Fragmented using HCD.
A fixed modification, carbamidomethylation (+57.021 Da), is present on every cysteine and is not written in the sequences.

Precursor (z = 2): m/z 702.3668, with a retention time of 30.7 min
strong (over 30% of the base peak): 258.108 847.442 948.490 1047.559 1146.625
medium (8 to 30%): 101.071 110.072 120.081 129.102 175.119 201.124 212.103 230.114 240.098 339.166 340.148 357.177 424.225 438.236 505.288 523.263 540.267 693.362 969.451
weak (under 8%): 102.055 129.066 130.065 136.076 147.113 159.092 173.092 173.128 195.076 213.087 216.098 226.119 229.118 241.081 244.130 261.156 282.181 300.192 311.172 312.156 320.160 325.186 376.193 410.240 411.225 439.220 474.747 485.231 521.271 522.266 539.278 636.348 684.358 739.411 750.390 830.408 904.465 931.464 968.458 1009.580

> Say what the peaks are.
a1 101.071 | E immonium 102.055 | F immonium 120.081 | int. VT-CO 173.128 | y1 175.119 | int. VT 201.124 | int. PN 212.103 | int. EV 229.118 | a2 230.114 | b2-H2O 240.098 | b2-NH3 241.081 | b2 258.108 | int. VVT-H2O 282.181 | int. VVT 300.192 | int. PNI 325.186 | b3-H2O 339.166 | b3-NH3 340.148 | b3 357.177 | y3 376.193 | y7++ 424.225 | b4-H2O 438.236 | b4-NH3 439.220 | y8++ 474.747 | y4 523.263 | b5-H2O 539.278 | b5-NH3 540.267 | y5 636.348 | precursor-H2O++ 693.362 | y6 750.390 | y7-NH3 830.408 | y7 847.442 | y8-NH3 931.464 | y8 948.490 | y9 1047.559 | y10 1146.625

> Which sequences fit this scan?
QEVVTPNIFNSR
Probability: 99%
Other contenders: none found

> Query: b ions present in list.
b2 and b3.

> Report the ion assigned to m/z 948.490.
The peak at m/z 948.490 is assigned to y8, which represents the last 8 residues (TPNIFNSR), charge 1+.

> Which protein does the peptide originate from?
Threonine--tRNA ligase 1, cytoplasmic (TARS1, P26639), residues 370 to 381.